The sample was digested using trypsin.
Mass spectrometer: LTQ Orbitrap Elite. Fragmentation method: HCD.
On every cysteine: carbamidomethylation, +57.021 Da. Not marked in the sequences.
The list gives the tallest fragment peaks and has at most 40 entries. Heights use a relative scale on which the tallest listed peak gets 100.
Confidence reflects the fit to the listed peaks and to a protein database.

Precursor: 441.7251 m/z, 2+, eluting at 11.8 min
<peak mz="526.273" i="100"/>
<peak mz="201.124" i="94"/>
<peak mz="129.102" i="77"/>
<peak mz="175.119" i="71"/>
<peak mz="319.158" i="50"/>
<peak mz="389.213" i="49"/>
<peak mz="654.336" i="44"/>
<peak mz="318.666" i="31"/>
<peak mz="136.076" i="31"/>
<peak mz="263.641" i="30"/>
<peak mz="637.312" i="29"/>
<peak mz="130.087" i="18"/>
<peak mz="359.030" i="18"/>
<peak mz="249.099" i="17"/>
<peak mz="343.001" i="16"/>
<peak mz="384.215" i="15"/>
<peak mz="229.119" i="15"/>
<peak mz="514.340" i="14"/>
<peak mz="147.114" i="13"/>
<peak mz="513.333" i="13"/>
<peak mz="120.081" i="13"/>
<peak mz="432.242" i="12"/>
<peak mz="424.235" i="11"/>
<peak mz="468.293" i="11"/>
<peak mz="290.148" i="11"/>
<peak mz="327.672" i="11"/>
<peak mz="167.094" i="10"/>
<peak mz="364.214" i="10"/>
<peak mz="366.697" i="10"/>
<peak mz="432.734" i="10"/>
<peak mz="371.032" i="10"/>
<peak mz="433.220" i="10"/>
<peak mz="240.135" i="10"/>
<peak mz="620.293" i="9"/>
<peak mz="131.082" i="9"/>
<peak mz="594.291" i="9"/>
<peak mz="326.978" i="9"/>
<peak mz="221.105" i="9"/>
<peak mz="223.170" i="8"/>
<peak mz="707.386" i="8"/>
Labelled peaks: 175.119 (y1) | 290.148 (y2) | 389.213 (y3) | 526.273 (y4) | 263.641 (y4++) | 654.336 (y5) | 327.672 (y5++) | 384.215 (y6++) | 229.119 (b2) | 637.312 (y5-NH3) | 318.666 (y5-H2O++) | 319.158 (y5-NH3++) | 201.124 (a2) | 433.220 (precursor-NH3++)
Putative peptide: DLQHVDR - 0.99
Mods: none
Formula: C36H59N13O13
Calculated mass: 881.4355 Da
Precursor mass error: +0.1 ppm
Observed mass: 881.436 Da